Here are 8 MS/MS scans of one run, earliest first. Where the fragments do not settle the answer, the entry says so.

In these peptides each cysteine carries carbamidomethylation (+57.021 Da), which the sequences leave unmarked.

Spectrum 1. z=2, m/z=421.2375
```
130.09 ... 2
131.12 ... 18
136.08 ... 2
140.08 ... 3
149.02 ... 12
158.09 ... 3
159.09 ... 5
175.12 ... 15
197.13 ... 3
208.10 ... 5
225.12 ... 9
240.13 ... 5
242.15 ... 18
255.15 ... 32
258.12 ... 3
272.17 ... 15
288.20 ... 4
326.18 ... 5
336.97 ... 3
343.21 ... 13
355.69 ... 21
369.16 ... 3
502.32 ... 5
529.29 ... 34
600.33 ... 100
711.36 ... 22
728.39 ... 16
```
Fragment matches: 158.09 is y1-NH3, 159.09 is immonium W, 175.12 is y1, 225.12 is b2-NH3, 242.15 is b2, 255.15 is y2-NH3, 258.12 is int. AW, 272.17 is y2, 326.18 is y3-NH3, 343.21 is y3, 529.29 is y4, 600.33 is y5, 711.36 is y6-NH3, 728.39 is y6
Best hit: LQAWAPR 0.99

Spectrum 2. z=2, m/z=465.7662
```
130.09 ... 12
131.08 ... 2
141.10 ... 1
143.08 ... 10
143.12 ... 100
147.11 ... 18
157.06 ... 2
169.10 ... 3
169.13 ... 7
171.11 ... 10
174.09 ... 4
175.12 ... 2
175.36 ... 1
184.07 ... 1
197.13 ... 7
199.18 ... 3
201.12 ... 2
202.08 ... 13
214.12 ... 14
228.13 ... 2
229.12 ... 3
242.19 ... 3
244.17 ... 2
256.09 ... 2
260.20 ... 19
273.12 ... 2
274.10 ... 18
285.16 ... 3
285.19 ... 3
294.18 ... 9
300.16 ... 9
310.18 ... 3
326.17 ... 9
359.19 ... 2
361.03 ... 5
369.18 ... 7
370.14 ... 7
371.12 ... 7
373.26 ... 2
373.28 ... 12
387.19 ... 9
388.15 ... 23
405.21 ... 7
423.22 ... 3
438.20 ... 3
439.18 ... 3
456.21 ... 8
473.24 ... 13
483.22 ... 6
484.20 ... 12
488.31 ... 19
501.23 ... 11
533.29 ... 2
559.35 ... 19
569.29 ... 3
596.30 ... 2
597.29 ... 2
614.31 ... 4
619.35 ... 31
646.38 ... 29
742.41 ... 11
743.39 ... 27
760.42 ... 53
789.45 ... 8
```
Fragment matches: 130.09 is y1-NH3, 143.12 is a2, 147.11 is y1, 171.11 is b2, 228.13 is b3, 242.19 is y2-H2O, 256.09 is int. GES-H2O, 260.20 is y2, 274.10 is int. GES, 285.16 is b4, 387.19 is int. ESAV, 473.24 is a6, 483.22 is b6-H2O, 501.23 is b6, 646.38 is y6, 742.41 is y8-H2O, 743.39 is y8-NH3, 760.42 is y8
Best hit: LGGGESAVLK 0.75

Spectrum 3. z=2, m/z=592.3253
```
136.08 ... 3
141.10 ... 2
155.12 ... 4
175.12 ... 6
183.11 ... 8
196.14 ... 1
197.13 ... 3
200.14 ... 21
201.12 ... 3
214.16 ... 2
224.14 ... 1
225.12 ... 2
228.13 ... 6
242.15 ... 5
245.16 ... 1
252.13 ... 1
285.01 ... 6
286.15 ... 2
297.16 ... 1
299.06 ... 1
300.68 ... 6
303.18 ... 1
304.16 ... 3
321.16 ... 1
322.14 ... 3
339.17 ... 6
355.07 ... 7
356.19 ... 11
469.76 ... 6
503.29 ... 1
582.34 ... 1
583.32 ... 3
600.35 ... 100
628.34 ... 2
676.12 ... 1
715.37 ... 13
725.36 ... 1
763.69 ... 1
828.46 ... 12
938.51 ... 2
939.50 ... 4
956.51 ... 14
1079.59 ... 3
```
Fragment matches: 175.12 is y1, 214.16 is a2, 224.14 is b2-H2O, 225.12 is b2-NH3, 242.15 is b2, 339.17 is b3-NH3, 356.19 is b3, 583.32 is b5, 715.37 is y6, 828.46 is y7
Best hit: LQNLNTPDLR 0.85

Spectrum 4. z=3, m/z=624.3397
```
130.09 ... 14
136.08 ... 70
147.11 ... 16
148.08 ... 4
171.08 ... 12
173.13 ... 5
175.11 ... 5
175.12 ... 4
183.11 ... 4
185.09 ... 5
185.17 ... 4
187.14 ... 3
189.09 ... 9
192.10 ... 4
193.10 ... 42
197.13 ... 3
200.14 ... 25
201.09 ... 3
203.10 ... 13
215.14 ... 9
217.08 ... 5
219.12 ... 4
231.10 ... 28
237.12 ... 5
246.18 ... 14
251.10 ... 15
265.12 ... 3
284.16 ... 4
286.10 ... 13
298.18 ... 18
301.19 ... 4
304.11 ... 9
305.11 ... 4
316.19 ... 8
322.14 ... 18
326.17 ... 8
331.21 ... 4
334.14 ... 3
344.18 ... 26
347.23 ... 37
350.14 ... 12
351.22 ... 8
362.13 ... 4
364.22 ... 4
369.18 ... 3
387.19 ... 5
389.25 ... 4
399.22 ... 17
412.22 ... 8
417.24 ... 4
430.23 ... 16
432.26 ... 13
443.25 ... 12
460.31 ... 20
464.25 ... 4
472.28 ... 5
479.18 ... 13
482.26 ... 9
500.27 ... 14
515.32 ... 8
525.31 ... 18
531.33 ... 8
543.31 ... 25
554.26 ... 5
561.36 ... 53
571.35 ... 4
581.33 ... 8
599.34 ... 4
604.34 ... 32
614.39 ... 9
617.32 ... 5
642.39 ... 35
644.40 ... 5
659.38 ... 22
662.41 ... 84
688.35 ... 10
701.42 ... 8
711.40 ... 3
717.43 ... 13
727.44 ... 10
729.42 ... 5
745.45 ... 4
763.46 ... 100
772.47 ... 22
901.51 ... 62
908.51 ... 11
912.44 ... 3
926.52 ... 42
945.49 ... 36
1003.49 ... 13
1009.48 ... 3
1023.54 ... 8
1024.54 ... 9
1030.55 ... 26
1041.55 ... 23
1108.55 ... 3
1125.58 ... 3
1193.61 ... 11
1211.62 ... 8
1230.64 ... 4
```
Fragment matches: 130.09 is y1-NH3, 136.08 is immonium Y, 147.11 is y1, 171.08 is int. ST-H2O, 175.11 is int. TT-CO, 183.11 is b2-NH3, 185.09 is int. TT-H2O, 187.14 is int. TL-CO, 189.09 is int. ST, 197.13 is int. TL-H2O, 200.14 is b2, 203.10 is int. TT, 215.14 is int. TL, 217.08 is int. TD, 231.10 is int. TE, 237.12 is int. YT-CO, 246.18 is y2, 265.12 is int. YT, 284.16 is b3-NH3, 286.10 is int. STD-H2O, 298.18 is int. TTL-H2O, 301.19 is b3, 304.11 is int. STD, 316.19 is int. TTL, 326.17 is int. TEI-H2O, 344.18 is int. TEI, 347.23 is y3, 412.22 is b4-H2O, 417.24 is int. TTTL, 430.23 is b4, 443.25 is int. TEIV, 460.31 is y4, 472.28 is int. KTEI, 515.32 is a5, 525.31 is b5-H2O, 543.31 is b5, 561.36 is y5, 614.39 is a6, 642.39 is b6, 644.40 is y6-H2O, 662.41 is y6, 701.42 is a7, 711.40 is b7-H2O, 729.42 is b7, 745.45 is y7-H2O, 763.46 is y7, 908.51 is y8-H2O, 926.52 is y8, 945.49 is b9, 1023.54 is y9-H2O, 1024.54 is y9-H2O iso1, 1041.55 is y9, 1108.55 is b10, 1125.58 is y10-NH3, 1211.62 is y11-H2O
Best hit: AKTEIVSTDYTTTLTVK 0.99

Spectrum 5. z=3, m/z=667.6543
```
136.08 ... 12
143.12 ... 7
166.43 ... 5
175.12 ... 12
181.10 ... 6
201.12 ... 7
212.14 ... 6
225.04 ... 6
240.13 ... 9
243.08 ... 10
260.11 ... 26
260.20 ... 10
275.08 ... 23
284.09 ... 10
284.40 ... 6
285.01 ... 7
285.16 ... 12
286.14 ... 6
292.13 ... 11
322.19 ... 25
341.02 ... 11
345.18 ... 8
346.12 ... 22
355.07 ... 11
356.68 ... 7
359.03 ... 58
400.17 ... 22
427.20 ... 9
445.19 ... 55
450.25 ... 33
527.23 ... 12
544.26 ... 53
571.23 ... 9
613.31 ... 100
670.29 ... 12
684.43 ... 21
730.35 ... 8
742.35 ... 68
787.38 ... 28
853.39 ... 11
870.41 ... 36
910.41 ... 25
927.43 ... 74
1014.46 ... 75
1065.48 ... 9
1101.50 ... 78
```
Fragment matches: 136.08 is immonium Y, 175.12 is y1, 201.12 is int. LS, 260.11 is b2, 275.08 is int. CN, 285.16 is int. NAV, 292.13 is int. YQ, 322.19 is y2, 345.18 is int. SGLS, 346.12 is int. CNA, 445.19 is b4, 450.25 is y3, 527.23 is b5-NH3, 544.26 is b5, 613.31 is y4, 730.35 is b7, 742.35 is y5, 787.38 is b8, 870.41 is y6, 910.41 is y7-NH3, 927.43 is y7, 1014.46 is y8, 1101.50 is y9
Best hit: VCNAVVSGLSSGQEYQFR 0.99

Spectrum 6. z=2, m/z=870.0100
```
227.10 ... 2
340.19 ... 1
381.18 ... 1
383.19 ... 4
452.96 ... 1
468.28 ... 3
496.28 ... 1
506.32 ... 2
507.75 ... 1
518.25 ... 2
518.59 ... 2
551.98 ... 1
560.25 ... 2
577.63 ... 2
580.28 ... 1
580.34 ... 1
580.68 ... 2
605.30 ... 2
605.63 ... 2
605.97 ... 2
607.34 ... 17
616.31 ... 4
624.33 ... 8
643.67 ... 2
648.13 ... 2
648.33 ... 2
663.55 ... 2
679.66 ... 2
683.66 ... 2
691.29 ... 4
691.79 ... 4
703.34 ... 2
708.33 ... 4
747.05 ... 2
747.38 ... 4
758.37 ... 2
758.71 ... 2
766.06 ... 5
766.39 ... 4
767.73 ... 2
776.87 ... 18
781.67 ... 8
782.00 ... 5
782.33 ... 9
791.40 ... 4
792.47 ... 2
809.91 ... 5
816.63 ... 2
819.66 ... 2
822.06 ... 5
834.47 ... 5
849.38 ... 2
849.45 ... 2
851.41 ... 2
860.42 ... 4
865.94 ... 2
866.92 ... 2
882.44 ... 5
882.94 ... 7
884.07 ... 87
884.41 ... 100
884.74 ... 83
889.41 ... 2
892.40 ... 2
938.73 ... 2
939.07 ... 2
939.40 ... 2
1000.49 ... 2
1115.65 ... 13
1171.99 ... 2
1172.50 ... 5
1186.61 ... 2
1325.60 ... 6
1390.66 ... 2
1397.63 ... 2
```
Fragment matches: none made
Best hit: unknown

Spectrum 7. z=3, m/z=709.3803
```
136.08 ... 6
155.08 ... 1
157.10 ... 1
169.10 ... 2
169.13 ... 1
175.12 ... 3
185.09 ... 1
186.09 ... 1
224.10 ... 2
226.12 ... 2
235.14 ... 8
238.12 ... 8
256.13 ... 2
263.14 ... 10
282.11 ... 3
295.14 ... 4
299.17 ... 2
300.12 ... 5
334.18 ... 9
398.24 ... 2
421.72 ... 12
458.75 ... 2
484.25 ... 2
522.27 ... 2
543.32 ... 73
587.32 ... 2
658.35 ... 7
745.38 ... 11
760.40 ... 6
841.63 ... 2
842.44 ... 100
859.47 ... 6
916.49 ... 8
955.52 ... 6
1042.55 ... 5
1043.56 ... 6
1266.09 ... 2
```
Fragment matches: 136.08 is immonium Y, 155.08 is int. GP, 157.10 is int. GV, 169.10 is int. PA, 175.12 is y1, 185.09 is int. PS, 186.09 is int. NA, 226.12 is int. GPA, 235.14 is a2, 238.12 is int. PAS-H2O, 256.13 is int. PAS, 263.14 is b2, 282.11 is int. PSD-H2O, 299.17 is int. AIN, 300.12 is int. PSD, 334.18 is b3, 421.72 is y8 2+, 543.32 is y5, 658.35 is y6, 745.38 is y7, 760.40 is b8, 842.44 is y8, 859.47 is b9, 916.49 is b10, 955.52 is y9, 1042.55 is y10, 1043.56 is y10 iso1
Best hit: VYAINAAGVGPASLPSDPVTAR 0.99

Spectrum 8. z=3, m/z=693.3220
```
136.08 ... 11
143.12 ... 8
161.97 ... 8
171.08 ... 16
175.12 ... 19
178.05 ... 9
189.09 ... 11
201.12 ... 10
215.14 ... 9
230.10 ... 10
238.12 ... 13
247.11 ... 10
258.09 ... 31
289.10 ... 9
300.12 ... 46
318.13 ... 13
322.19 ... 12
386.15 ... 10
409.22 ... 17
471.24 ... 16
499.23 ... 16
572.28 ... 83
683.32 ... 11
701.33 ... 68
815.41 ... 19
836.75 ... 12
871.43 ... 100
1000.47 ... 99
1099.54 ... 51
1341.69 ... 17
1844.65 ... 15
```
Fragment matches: 136.08 is immonium Y, 171.08 is b2-H2O, 175.12 is y1, 189.09 is b2, 230.10 is int. PC-CO, 258.09 is int. PC, 289.10 is int. CAG, 300.12 is b3-H2O, 318.13 is b3, 322.19 is y2, 386.15 is int. PCAG, 409.22 is y3, 499.23 is int. PCAGL, 572.28 is y4, 683.32 is y5-H2O, 701.33 is y5, 871.43 is y7, 1000.47 is y8, 1099.54 is y9
Best hit: STEYPCAGLVEGLEYSFR 0.99

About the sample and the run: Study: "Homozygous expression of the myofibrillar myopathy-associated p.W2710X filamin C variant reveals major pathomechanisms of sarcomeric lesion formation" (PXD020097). The sample was sourced from Mus musculus. The study examines homozygous knock-in mice carrying the myofibrillar myopathy-associated filamin C p.W2711X truncation to uncover mechanisms of sarcomeric lesion formation. Type I and type II fibers were laser-microdissected from soleus muscle of homozygous and wild-type mice and compared by label-free spectral-counting proteomics. Recorded for this sample: material: soleus muscle fiber sarcoplasm, laser-microdissected; extract: tryptic digest. Digestion was done with trypsin. Acquisition instrument: Q Exactive.